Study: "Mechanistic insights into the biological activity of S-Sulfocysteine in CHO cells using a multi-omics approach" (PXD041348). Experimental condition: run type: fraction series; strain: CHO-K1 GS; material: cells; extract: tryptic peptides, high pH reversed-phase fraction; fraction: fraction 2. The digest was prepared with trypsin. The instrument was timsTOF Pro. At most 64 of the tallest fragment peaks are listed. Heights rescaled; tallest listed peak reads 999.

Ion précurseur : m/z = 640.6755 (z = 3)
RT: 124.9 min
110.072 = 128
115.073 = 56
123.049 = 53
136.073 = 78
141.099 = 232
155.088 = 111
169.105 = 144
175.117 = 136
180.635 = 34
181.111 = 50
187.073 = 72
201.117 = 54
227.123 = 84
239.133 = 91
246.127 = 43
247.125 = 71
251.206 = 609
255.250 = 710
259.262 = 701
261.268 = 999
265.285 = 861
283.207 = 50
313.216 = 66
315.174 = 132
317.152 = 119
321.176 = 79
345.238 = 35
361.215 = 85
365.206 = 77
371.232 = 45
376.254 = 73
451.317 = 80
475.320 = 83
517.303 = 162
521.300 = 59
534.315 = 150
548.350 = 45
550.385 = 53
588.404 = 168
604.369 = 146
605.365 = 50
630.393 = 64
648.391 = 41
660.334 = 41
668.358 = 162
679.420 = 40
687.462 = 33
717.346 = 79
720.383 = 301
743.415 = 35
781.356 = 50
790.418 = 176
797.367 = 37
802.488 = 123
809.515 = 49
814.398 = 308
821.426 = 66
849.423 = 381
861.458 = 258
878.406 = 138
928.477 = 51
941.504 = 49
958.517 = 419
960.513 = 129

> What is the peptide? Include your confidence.
[+304.2071]-TQADELPAC[+57.0215]LLSAAR
Conf.: 99%

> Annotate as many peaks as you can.
175.117 -> y1; 517.303 -> y5; 630.393 -> y6; 790.418 -> y7; 861.458 -> y8; 958.517 -> y9; 534.315 -> b2; 605.365 -> b3; 720.383 -> b4; 849.423 -> b5; 941.504 -> y9-NH3; 821.426 -> a5; 960.513 -> precursor++

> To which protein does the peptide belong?
non-specific serine/threonine protein kinase (H671_xg19934, A0A061HV82), residues 720 to 734 (shared; other genes: 3).